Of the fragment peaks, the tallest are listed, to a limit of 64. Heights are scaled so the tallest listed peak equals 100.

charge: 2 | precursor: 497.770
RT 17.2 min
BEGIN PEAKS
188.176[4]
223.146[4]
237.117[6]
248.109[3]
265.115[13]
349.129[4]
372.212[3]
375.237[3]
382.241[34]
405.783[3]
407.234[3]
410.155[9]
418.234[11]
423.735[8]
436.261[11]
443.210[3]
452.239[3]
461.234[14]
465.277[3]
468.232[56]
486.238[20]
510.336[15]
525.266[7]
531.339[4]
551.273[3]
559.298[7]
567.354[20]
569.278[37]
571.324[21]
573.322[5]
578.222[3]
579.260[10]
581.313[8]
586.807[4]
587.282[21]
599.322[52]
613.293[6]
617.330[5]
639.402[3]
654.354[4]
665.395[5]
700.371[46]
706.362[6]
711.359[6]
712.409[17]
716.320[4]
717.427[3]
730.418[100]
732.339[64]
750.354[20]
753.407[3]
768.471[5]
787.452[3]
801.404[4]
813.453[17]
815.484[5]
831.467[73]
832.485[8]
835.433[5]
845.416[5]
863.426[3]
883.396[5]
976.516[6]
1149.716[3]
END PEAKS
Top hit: YTYGKHIL, 99%
Modified residues: none; Explained intensity: 48%; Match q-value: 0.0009
Explained peaks:
BEGIN PEAKS
188.176[4] [unknown]
223.146[4] [unknown]
237.117[6] [a2+]
248.109[3] [unknown]
265.115[13] [b2+]
349.129[4] [unknown]
372.212[3] [unknown]
375.237[3] [unknown]
382.241[34] [y3+]
405.783[3] [unknown]
407.234[3] [y7-H2O++]
410.155[9] [unknown]
418.234[11] [unknown]
423.735[8] [unknown]
436.261[11] [int. GKHI]
443.210[3] [unknown]
452.239[3] [unknown]
461.234[14] [unknown]
465.277[3] [unknown]
468.232[56] [unknown]
486.238[20] [int. YGKH]
510.336[15] [y4+]
525.266[7] [unknown]
531.339[4] [unknown]
551.273[3] [unknown]
559.298[7] [unknown]
567.354[20] [y5+]
569.278[37] [unknown]
571.324[21] [unknown]
573.322[5] [unknown]
578.222[3] [unknown]
579.260[10] [unknown]
581.313[8] [unknown]
586.807[4] [unknown]
587.282[21] [unknown]
599.322[52] [unknown]
613.293[6] [b5+]
617.330[5] [unknown]
639.402[3] [unknown]
654.354[4] [unknown]
665.395[5] [unknown]
700.371[46] [unknown]
706.362[6] [unknown]
711.359[6] [unknown]
712.409[17] [unknown]
716.320[4] [unknown]
717.427[3] [unknown]
730.418[100] [y6+]
732.339[64] [b6-H2O+]
750.354[20] [b6+]
753.407[3] [unknown]
768.471[5] [unknown]
787.452[3] [unknown]
801.404[4] [unknown]
813.453[17] [y7-H2O+]
815.484[5] [unknown]
831.467[73] [y7+]
832.485[8] [unknown]
835.433[5] [a7+]
845.416[5] [b7-H2O+]
863.426[3] [b7+]
883.396[5] [unknown]
976.516[6] [unknown]
1149.716[3] [unknown]
END PEAKS

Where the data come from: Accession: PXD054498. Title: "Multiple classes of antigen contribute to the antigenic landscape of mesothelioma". Organism(s): Homo sapiens. Pleural effusion cells lysed; HLA class I complexes immunoprecipitated with W6/32 on Protein A resin, eluted with 10% acetic acid, filtered through a 5 kDa cutoff; Evosep One Whisper 20 SPD, timsTOF Pro 2 DDA with iRT peptides. Sample details: material: pleural effusion cells; clinical group: epithelioid malignant pleural mesothelioma; extract: HLA class I peptides (W6/32 immunoprecipitation). Protease: none. Analysis was carried out on Bruker Daltonics timsTOF series.